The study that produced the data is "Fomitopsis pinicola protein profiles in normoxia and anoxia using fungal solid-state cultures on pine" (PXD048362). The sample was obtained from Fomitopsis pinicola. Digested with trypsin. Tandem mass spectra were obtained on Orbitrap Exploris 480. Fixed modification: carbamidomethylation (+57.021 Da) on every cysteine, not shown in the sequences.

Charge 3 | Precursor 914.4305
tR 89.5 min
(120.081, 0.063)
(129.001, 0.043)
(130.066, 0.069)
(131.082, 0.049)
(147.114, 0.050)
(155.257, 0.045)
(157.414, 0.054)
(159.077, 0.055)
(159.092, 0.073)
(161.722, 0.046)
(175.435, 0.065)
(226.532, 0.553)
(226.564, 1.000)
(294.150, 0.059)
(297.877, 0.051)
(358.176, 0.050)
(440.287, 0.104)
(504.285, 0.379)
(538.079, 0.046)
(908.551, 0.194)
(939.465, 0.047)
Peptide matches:
* ASASDWDDFKTEGWTAQDLLPLM[Oxidation]K	long shot
* ASASDWDDFKTEGWTAQDLIPLM[Oxidation]K	long shot
Measured neutral mass: 2740.270 Da
What each peak is for the first candidate: 147.114 = y1 +K, 294.150 = y2 +M[Oxidation], 504.285 = y4 +PL, 159.077 = b2 +AS, 440.287 = y4-64, 131.082 = a2, 358.176 = internal PLM[Oxidation], 120.081 = immonium F, 159.092 = immonium W